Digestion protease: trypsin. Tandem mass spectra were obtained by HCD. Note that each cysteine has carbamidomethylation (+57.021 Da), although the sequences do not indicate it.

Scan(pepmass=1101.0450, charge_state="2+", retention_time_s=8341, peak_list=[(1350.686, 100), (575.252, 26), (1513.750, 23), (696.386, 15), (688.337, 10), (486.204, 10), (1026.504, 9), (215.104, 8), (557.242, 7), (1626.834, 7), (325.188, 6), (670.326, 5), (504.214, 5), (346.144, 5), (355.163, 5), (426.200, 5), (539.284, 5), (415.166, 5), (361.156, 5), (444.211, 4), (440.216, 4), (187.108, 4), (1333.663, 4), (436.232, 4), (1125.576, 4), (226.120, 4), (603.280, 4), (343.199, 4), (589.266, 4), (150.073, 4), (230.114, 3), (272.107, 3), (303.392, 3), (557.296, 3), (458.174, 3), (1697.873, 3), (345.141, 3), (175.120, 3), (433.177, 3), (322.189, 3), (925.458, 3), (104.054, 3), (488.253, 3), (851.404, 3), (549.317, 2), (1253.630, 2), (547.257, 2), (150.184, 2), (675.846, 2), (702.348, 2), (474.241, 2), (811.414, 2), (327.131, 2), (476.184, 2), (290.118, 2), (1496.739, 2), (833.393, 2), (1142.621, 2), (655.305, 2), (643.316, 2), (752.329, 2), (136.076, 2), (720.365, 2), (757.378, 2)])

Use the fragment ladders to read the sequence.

The precursor ion at m/z 1101.0450 carries charge 2+, so its neutral mass is 2200.075 Da.

Beginning at water plus a proton (19.018), read the y ions from the C-terminus:
y1 175.120: +156.102 = R
y2 322.189: +147.069 = F
y3 436.232: +114.043 = N
y4 549.317: +113.085 = L/I
y5 696.386: +147.069 = F
y6 811.414: +115.028 = D
y7 925.458: +114.044 = N
y8 1026.504: +101.046 = T
y9 1125.576: +99.072 = V
y10 1253.630: +128.054 = Q
y11 1350.686: +97.056 = P
y12 1513.750: +163.064 = Y
y13 1626.834: +113.084 = L/I
y14 1697.873: +71.039 = A
Gap from the last y ion to MH+: 503.21 = unidentified residues

b-ion series, N-terminus onward, starting at 1.007 (a proton):
b2 215.104: +214.097 = a gap (could be D + V, in either order)
b3 346.144: +131.040 = M
b4 433.177: +87.033 = S
b5 504.214: +71.037 = A
b6 575.252: +71.038 = A
b7 688.337: +113.085 = L/I
b8 851.404: +163.067 = Y

So far the sequence reads <gap 214.097>MSAALYPQVTNDFLNFR, with masses in place of the unread parts. Leu and Ile weigh the same, so both are written L.

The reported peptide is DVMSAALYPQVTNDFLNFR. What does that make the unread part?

DV weighs 214.095, for the gap of 214.097.
The whole peptide comes to 2200.062 Da, against 2200.075 measured.

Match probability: 0.99
Ions assigned: 104.054 is M immonium | 136.076 is Y immonium | 175.120 is y1 | 187.108 is a2 | 215.104 is b2 | 226.120 is int(PQ) | 230.114 is int(SAA) | 272.107 is int(MSA-18) | 290.118 is int(MSA) | 322.189 is y2 | 325.188 is int(PQV) | 343.199 is int(SAAL) | 346.144 is b3 | 361.156 is int(MSAA) | 415.166 is b4-18 | 433.177 is b4 | 436.232 is y3 | 486.204 is b5-18 | 488.253 is int(YPQV) | 504.214 is b5 | 547.257 is a6 | 549.317 is y4 | 557.242 is b6-18 | 575.252 is b6 | 655.305 is int(PQVTND) | 670.326 is b7-18 | 675.846 is y11^2+ | 688.337 is b7 | 696.386 is y5 | 757.378 is y12^2+ | 811.414 is y6 | 833.393 is b8-18 | 851.404 is b8 | 925.458 is y7 | 1026.504 is y8 | 1125.576 is y9 | 1253.630 is y10 | 1333.663 is y11-17 | 1350.686 is y11 | 1513.750 is y12 | 1626.834 is y13 | 1697.873 is y14